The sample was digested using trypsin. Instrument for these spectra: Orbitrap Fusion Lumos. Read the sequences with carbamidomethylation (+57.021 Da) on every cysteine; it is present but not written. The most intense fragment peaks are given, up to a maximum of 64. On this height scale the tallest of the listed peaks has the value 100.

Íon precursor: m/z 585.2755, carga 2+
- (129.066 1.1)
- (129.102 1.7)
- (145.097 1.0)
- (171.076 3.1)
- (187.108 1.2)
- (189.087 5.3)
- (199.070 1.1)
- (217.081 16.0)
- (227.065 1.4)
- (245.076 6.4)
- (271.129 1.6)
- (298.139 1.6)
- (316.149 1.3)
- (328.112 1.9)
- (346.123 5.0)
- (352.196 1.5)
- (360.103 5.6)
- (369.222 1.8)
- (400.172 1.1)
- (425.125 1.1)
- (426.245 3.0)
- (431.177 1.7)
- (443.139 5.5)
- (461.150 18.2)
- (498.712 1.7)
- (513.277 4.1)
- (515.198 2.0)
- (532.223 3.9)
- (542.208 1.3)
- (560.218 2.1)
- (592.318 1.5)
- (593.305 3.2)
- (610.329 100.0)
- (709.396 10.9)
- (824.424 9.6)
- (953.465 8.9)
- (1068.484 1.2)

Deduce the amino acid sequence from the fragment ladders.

From precursor m/z 585.2755 and charge 2+, the neutral mass comes to 1168.536 Da.

The y series goes from the C-terminus, and its starting value is water plus a proton (19.018):
y(n) 369.222: +350.204 = an open gap
y(n) 426.245: +57.023 = G
y(n) 513.277: +87.032 = S
y(n) 610.329: +97.052 = P
y(n) 709.396: +99.067 = V
y(n) 824.424: +115.028 = D
y(n) 953.465: +129.041 = E
y(n) 1068.484: +115.019 = D
Mass difference, last y ion to MH+: 101.06 = T

Start at 1.007 (a proton) and follow the b series from the N-terminus:
b2 217.081: +216.074 = a gap, perhaps D + T, or E + S
b3 346.123: +129.042 = E
b4 461.150: +115.027 = D
b5 560.218: +99.068 = V

Putting the steps together: TDEDVPSG(350.204 Da). This is not a full sequence.

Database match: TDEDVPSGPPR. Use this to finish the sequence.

350.204 Da is PPR, whose residues add up to 350.207.
Peptide mass: 1168.536 Da (calculated).

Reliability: 99%
Ions assigned:
369.222: y3
426.245: y4
513.277: y5
610.329: y6
709.396: y7
824.424: y8
953.465: y9
1068.484: y10
217.081: b2
346.123: b3
461.150: b4
560.218: b5
352.196: y3-NH3
592.318: y6-H2O
593.305: y6-NH3
199.070: b2-H2O
328.112: b3-H2O
443.139: b4-H2O
542.208: b5-H2O
189.087: a2
532.223: a5
227.065: internal DE-H2O
245.076: internal DE
360.103: internal DED